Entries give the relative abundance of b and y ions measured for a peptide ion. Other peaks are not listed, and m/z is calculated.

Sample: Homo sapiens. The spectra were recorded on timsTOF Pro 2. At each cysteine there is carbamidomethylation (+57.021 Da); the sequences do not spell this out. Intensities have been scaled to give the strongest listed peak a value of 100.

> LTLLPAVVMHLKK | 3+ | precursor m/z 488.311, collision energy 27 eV
[
275.208 : 81 <y2>
328.223 : 49 <b3>
511.813 : 98 <y9^2>
568.355 : 100 <y10^2>
624.897 : 79 <y11^2>
656.391 : 53 <y5>
675.421 : 54 <y12^2>
755.460 : 52 <y6>
854.528 : 44 <y7>
925.565 : 69 <y8>
1022.618 : 52 <y9>
]

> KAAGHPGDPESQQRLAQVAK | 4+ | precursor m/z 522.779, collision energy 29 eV
[
218.150 : 13 <y2>
233.132 : 24 <b5^2>
271.176 : 11 <b3>
310.169 : 26 <b7^2>
317.218 : 25 <y3>
367.683 : 38 <b8^2>
416.209 : 21 <b9^2>
445.277 : 8 <y4>
465.257 : 100 <b5>
480.730 : 15 <b10^2>
516.314 : 7 <y5>
521.312 : 8 <y9^2>
524.246 : 31 <b11^2>
564.828 : 12 <y10^2>
588.276 : 12 <b12^2>
619.331 : 11 <b7>
629.349 : 14 <y11^2>
629.398 : 10 <y6>
652.305 : 14 <b13^2>
677.875 : 97 <y12^2>
730.355 : 11 <b14^2>
734.358 : 19 <b8>
735.389 : 13 <y13^2>
763.900 : 23 <y14^2>
785.499 : 3 <y7>
786.898 : 13 <b15^2>
812.426 : 50 <y15^2>
822.416 : 14 <b16^2>
831.411 : 11 <b9>
886.445 : 61 <b17^2>
909.466 : 5 <y17^2>
913.558 : 7 <y8>
935.980 : 17 <b18^2>
1041.616 : 28 <y9>
1128.648 : 13 <y10>
1257.691 : 12 <y11>
1354.744 : 15 <y12>
]

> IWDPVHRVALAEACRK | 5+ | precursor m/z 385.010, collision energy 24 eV
[
303.214 : 90 <y2>
463.245 : 54 <y3>
534.282 : 39 <y4>
655.859 : 81 <y11^2>
663.324 : 43 <y5>
705.393 : 100 <y12^2>
734.361 : 89 <y6>
753.920 : 73 <y13^2>
847.445 : 68 <y7>
918.483 : 57 <y8>
]

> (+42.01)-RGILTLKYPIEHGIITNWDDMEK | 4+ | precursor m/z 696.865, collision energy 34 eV
[
276.155 : 20 <y2>
292.182 : 27 <b5^2>
407.196 : 38 <y3>
522.223 : 25 <y4>
583.356 : 68 <b5>
637.250 : 27 <y5>
729.838 : 33 <y12^2>
794.359 : 36 <y13^2>
823.329 : 25 <y6>
850.901 : 27 <y14^2>
899.427 : 100 <y15^2>
937.372 : 27 <y7>
980.959 : 83 <y16^2>
1038.420 : 44 <y8>
1045.007 : 54 <y17^2>
1101.549 : 24 <y18^2>
1255.149 : 29 <b21^2>
]

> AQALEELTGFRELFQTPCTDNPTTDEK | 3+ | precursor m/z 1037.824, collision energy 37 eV
[
271.140 : 71 <b3>
384.224 : 33 <b4>
513.267 : 31 <b5>
639.269 : 77 <y11^2>
642.309 : 43 <b6>
689.793 : 65 <y12^2>
690.330 : 40 <y6>
729.883 : 55 <b13^2>
753.822 : 82 <y13^2>
755.393 : 45 <b7>
803.417 : 100 <b14^2>
804.373 : 53 <y7>
856.441 : 26 <b8>
867.446 : 62 <b15^2>
883.899 : 50 <y15^2>
913.463 : 63 <b9>
917.970 : 85 <b16^2>
919.400 : 16 <y8>
966.497 : 34 <b17^2>
1020.448 : 53 <y9>
1026.471 : 6 <y17^2>
1046.512 : 71 <b18^2>
1060.531 : 22 <b10>
1100.005 : 83 <y18^2>
1128.516 : 37 <y19^2>
1179.039 : 80 <y20^2>
1180.479 : 20 <y10>
1211.571 : 47 <b21^2>
1216.632 : 31 <b11>
1235.581 : 68 <y21^2>
1277.531 : 34 <y11>
1300.103 : 66 <y22^2>
1364.624 : 33 <y23^2>
1378.579 : 22 <y12>
1421.166 : 44 <y24^2>
1456.685 : 13 <y25^2>
1458.759 : 39 <b13>
1506.638 : 32 <y13>
1520.714 : 28 <y26^2>
1605.827 : 53 <b14>
]

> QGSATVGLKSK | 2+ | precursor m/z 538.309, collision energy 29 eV
[
532.345 : 100 <y5>
631.414 : 87 <y6>
732.461 : 61 <y7>
803.499 : 14 <y8>
890.531 : 30 <y9>
947.552 : 85 <y10>
]

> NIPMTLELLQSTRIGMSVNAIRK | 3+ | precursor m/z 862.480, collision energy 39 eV
[
228.134 : 40 <b2>
325.187 : 32 <b3>
622.866 : 41 <y11^2>
716.906 : 41 <y13^2>
749.408 : 34 <b13^2>
780.936 : 41 <y14^2>
787.478 : 54 <y7>
799.402 : 28 <b7>
805.950 : 53 <b14^2>
837.478 : 32 <y15^2>
894.020 : 43 <y16^2>
918.519 : 29 <y8>
958.541 : 26 <y17^2>
975.540 : 26 <y9>
1015.083 : 31 <y18^2>
1065.607 : 39 <y19^2>
1088.625 : 17 <y10>
1131.127 : 40 <y20^2>
1179.653 : 100 <y21^2>
1240.661 : 21 <b11>
]

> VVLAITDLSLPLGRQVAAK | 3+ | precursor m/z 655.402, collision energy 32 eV
[
218.150 : 51 <y2>
312.228 : 22 <b3>
383.265 : 24 <b4>
388.255 : 42 <y4>
470.290 : 58 <y9^2>
496.349 : 32 <b5>
570.348 : 46 <y11^2>
626.890 : 45 <y12^2>
684.404 : 34 <y13^2>
729.437 : 31 <y7>
734.928 : 100 <y14^2>
791.470 : 45 <y15^2>
826.988 : 81 <y16^2>
842.521 : 27 <y8>
883.530 : 99 <y17^2>
939.573 : 35 <y9>
1052.657 : 20 <y10>
1122.677 : 19 <b11>
1139.690 : 19 <y11>
1252.774 : 25 <y12>
1367.801 : 32 <y13>
]

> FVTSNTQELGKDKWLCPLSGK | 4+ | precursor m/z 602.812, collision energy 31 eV
[
247.144 : 82 <b2>
331.171 : 57 <y6^2>
501.303 : 100 <y5>
602.313 : 73 <y10^2>
661.334 : 48 <y6>
694.871 : 43 <y12^2>
751.413 : 65 <y13^2>
774.418 : 57 <y7>
815.935 : 55 <y14^2>
879.964 : 65 <y15^2>
930.488 : 61 <y16^2>
960.497 : 75 <y8>
987.509 : 42 <y17^2>
1031.025 : 42 <y18^2>
1081.549 : 55 <y19^2>
1088.592 : 27 <y9>
1131.083 : 6 <y20^2>
1203.619 : 55 <y10>
]